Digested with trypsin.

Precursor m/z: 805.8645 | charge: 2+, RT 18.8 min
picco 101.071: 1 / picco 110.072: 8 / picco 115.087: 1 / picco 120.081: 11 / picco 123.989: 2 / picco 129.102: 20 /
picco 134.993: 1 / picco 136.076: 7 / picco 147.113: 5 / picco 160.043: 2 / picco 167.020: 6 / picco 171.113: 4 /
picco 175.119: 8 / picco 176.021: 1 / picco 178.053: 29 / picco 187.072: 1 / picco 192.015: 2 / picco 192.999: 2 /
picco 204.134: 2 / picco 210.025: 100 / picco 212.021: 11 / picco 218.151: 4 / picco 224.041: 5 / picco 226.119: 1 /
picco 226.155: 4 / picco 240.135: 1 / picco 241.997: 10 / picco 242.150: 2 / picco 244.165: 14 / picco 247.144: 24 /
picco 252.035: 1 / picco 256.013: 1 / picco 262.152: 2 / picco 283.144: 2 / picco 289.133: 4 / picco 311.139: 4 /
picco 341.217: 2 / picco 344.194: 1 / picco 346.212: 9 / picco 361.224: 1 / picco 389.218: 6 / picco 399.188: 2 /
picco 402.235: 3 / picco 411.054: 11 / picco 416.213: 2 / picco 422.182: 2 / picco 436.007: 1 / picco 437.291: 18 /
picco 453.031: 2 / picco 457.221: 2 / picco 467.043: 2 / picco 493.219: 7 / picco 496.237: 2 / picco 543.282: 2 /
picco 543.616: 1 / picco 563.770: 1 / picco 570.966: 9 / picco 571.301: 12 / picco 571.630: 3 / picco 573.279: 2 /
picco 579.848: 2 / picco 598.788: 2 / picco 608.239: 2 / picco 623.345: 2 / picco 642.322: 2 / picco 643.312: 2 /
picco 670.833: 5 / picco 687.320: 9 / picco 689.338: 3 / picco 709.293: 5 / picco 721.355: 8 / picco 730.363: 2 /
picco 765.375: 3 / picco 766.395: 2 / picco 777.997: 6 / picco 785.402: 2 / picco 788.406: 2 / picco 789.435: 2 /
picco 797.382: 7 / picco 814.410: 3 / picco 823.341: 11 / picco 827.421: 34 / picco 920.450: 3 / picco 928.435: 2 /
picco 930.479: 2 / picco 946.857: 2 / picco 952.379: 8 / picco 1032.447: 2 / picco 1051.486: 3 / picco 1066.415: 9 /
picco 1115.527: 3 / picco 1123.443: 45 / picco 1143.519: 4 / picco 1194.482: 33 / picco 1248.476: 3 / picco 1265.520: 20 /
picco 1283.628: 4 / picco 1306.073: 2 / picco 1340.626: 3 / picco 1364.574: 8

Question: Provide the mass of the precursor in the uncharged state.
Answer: 1609.714 Da; that is (m/z − 1.00728) times 2.

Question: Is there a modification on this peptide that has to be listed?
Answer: Yes. The peptide carries the following: carbamidomethylation on C13.

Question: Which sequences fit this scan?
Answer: FVVAAGNENTDAC[+57.0215]SR (confident)

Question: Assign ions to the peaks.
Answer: 175.119 (y1); 262.152 (y2); 422.182 (y3); 493.219 (y4); 608.239 (y5); 709.293 (y6); 823.341 (y7); 952.379 (y8); 1066.415 (y9); 1123.443 (y10); 1194.482 (y11); 1265.520 (y12); 1364.574 (y13); 247.144 (b2); 346.212 (b3); 642.322 (b7-NH3); 242.150 (int. VAA); 341.217 (int. VVAA); 120.081 (Imm-F)

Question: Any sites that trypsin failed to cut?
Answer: None were missed.